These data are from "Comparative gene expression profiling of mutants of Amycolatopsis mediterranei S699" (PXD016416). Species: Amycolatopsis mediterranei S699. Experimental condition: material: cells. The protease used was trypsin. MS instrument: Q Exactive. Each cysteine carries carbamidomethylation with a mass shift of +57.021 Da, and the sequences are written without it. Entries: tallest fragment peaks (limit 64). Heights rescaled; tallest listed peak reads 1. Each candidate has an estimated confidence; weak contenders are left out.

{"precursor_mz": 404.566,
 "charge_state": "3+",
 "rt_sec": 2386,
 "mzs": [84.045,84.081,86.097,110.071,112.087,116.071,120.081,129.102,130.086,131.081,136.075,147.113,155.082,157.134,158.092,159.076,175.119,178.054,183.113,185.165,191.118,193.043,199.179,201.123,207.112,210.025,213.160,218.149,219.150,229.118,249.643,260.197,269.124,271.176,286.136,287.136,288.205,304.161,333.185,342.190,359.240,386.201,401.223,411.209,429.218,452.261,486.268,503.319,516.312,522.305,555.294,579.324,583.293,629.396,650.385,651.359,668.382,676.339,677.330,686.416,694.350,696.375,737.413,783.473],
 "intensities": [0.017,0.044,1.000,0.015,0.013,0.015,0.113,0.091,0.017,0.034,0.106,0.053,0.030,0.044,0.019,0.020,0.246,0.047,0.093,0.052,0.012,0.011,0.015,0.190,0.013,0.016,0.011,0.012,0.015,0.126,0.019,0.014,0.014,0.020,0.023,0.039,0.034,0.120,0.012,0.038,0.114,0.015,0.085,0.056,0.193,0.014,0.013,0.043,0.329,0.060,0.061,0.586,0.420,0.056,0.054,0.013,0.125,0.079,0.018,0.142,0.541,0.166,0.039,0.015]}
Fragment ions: 175.119 (y1 +R), 304.161 (y2 +E), 516.312 (y4 +LV), 629.396 (y5 +L), 686.416 (y6 +G), 783.473 (y7 +P), 342.190 (b3 +RGQ), 429.218 (b4 +S), 583.293 (b6 +PG), 696.375 (b7 +L), 158.092 (y1-NH3), 287.136 (y2-NH3), 386.201 (y3-NH3), 411.209 (b4-H2O), 401.223 (a4), 555.294 (a6), 668.382 (a7), 155.082 (int PG), 185.165 (int LV-CO), 213.160 (int LV), 84.045 (immonium E-H2O), 86.097 (immonium L/I), 112.087 (immonium R-NH3)
First choice: RGQSPGLLVER (near certain, 99%)
PTMs: none
Molecular formula: C51H90N18O16
Share of listed intensity explained: 54%
Bond coverage: 7 of 10
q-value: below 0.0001
Species: Amycolatopsis mediterranei
Neutral mass: 1210.676 Da
Order taken from the database: R1-Q3, L8-V9
Likely also present: LDGYALR/2 at m/z 404.22, with 229.118 (b2), 286.136 (b3), 359.240 (y3), 522.305 (y4), 579.324 (y5), 694.350 (y6)